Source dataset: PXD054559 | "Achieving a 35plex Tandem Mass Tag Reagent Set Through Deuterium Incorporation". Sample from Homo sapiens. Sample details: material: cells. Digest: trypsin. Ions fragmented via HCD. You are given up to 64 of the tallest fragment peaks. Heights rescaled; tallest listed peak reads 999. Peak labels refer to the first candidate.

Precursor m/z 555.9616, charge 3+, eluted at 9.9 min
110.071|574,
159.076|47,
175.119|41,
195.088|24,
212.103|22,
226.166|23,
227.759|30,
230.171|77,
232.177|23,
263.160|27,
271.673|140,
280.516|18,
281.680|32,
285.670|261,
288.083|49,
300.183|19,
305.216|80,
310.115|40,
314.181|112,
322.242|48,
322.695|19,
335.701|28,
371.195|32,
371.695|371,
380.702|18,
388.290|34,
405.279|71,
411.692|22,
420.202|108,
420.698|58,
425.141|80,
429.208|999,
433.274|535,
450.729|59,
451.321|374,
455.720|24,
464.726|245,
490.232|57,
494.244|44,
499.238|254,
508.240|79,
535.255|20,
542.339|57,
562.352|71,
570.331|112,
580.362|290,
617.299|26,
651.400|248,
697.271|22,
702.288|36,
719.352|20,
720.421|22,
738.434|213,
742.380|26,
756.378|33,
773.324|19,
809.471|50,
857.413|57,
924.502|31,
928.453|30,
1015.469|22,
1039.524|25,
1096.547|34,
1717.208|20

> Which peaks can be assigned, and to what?
m/z 451.32: y1
m/z 226.17: y1^2
m/z 580.36: y2
m/z 651.40: y3
m/z 738.43: y4
m/z 809.47: y5
m/z 924.50: y6
m/z 1039.52: y7
m/z 1096.55: y8
m/z 433.27: b1
m/z 570.33: b2
m/z 285.67: b2^2
m/z 314.18: b3^2
m/z 742.38: b4
m/z 371.70: b4^2
m/z 857.41: b5
m/z 429.21: b5^2
m/z 928.45: b6
m/z 464.73: b6^2
m/z 1015.47: b7
m/z 508.24: b7^2
m/z 562.35: y2-18
m/z 281.68: y2-18^2
m/z 720.42: y4-18
m/z 420.20: b5-18^2
m/z 420.70: b5-17^2
m/z 455.72: b6-18^2
m/z 499.24: b7-18^2
m/z 405.28: a1
m/z 542.34: a2
m/z 159.08: AS internal
m/z 195.09: HG internal
m/z 288.08: GDD internal
m/z 310.12: HGD internal
m/z 425.14: HGDD internal
m/z 110.07: immonium H
m/z 305.22: intact tag

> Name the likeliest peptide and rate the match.
(tmtpro)-QHGDDASAEK(tmtpro) [confident, 99%]

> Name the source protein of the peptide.
Inositol hexakisphosphate kinase 1 (IP6K1, Q92551), residues 231 to 240.

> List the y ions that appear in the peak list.
y1, y2, y3, y4, y5, y6, y7 and y8.

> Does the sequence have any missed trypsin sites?
The peptide contains none.